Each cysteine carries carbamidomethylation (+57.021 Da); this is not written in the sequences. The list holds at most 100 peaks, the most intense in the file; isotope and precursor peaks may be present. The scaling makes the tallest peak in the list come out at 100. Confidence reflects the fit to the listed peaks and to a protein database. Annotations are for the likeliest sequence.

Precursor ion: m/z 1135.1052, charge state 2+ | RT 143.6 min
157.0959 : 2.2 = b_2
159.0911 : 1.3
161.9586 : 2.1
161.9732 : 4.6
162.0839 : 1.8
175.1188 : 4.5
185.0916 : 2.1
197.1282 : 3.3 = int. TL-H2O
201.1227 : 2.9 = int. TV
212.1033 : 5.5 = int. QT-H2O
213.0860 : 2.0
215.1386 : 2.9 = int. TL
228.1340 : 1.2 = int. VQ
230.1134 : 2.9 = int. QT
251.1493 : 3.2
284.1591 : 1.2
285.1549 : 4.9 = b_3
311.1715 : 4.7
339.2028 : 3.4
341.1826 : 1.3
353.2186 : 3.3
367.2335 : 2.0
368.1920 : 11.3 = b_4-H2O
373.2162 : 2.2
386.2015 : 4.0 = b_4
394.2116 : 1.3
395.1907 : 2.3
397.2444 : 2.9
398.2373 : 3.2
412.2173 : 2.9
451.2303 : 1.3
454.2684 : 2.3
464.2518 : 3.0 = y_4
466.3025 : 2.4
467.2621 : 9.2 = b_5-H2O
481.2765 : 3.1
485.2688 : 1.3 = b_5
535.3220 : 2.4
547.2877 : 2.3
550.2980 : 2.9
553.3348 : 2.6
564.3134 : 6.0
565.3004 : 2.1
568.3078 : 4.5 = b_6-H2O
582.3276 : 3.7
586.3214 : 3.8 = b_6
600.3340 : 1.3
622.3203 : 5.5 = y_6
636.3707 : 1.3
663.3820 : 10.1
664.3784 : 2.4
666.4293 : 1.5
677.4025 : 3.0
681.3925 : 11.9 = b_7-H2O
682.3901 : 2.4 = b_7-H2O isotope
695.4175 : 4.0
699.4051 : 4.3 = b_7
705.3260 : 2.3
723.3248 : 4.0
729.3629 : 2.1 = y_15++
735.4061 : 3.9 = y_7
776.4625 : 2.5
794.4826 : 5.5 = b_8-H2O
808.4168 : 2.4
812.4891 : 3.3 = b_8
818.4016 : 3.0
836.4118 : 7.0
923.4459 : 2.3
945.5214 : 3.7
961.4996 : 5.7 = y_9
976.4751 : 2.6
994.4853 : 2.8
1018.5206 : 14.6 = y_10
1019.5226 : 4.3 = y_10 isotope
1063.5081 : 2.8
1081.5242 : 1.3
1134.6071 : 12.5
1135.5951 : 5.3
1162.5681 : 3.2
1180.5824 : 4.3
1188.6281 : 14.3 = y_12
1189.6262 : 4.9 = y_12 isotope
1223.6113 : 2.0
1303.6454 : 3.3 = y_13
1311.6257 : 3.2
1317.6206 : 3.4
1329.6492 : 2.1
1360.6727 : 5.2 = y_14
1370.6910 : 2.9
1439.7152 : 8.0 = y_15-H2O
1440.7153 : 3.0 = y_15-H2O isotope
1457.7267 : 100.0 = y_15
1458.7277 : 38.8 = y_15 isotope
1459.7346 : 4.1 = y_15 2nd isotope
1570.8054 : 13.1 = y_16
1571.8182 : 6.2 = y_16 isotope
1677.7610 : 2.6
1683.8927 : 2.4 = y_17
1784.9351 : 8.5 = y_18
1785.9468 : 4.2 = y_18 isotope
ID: GVQTVTLIPGDGIGPEISASVMK [high, 99%]
Modifications: none | Chemical formula: C99H169N25O33S | Error: -3.4 ppm | Matched intensity: 65% | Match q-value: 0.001 | From protein: Isocitrate dehydrogenase [NAD] subunit alpha, mitochondrial (Idh3a, Q9D6R2) | Position in protein: 30-52 | Protein's organism: Mus musculus | Observed mass: 2268.196 Da | Peptide ends: one end was not made by the enzyme | Residues the ladder does not order: G1-V2, G12-I13, P15-E16, S18-A19, S20-K23

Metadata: Material from Mus musculus was analysed. Sample conditions: genotype: wild type. Enzymatic digestion was performed using trypsin. Acquisition details: instrument Q Exactive Plus, fragmentation HCD.